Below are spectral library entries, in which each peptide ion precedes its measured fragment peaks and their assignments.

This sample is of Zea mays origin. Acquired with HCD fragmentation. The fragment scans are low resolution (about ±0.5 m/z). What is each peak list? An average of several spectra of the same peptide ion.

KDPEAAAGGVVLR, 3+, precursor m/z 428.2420
1. [129.4,335]
2. [130.1,61]
3. [136.1,76]
4. [143.1,71]
5. [147.1,77]
6. [155.1,53]
7. [156.1,60]
8. [157.2,68] (y1-H2O)
9. [158.2,91] (y1-NH3)
10. [169.2,48]
11. [171.3,57]
12. [173.1,43]
13. [175.2,436] (y1)
14. [185.2,114]
15. [186.2,66]
16. [199.2,154]
17. [213.2,88]
18. [226.2,46] (b2-H2O)
19. [227.2,260] (b2-NH3)
20. [228.2,43]
21. [244.2,337] (b2)
22. [256.1,56]
23. [257.2,53]
24. [270.2,46] (y2-H2O)
25. [271.2,177] (b5²⁺ or y2-NH3)
26. [272.2,59]
27. [285.2,99]
28. [288.2,279] (y2)
29. [289.2,55]
30. [298.2,297]
31. [299.3,44]
32. [313.3,88] (a3)
33. [315.2,345]
34. [316.1,51]
35. [333.3,47]
36. [341.3,97] (b3)
37. [342.2,78]
38. [351.1,65]
39. [369.2,208]
40. [370.4,119]
41. [384.3,43]
42. [386.3,110]
43. [387.3,744] (y3)
44. [388.3,136] (y3 13C)
45. [410.4,96]
46. [412.3,63]
47. [413.2,62]
48. [470.3,146] (b4)
49. [484.3,78]
50. [486.4,177] (y4)
51. [523.3,53] (b5-H2O)
52. [541.3,528] (b5)
53. [542.3,118] (b5 13C)
54. [543.4,413] (y5)
55. [544.5,79] (y5 13C)
56. [594.4,44]
57. [600.5,999] (y6)
58. [601.5,231] (y6 13C)
59. [612.4,546] (b6)
60. [613.4,113] (b6 13C)
61. [671.5,362] (y7)
62. [672.5,69] (y7 13C)
63. [742.6,64] (y8)
64. [797.5,73] (b9)
ID confidence: confident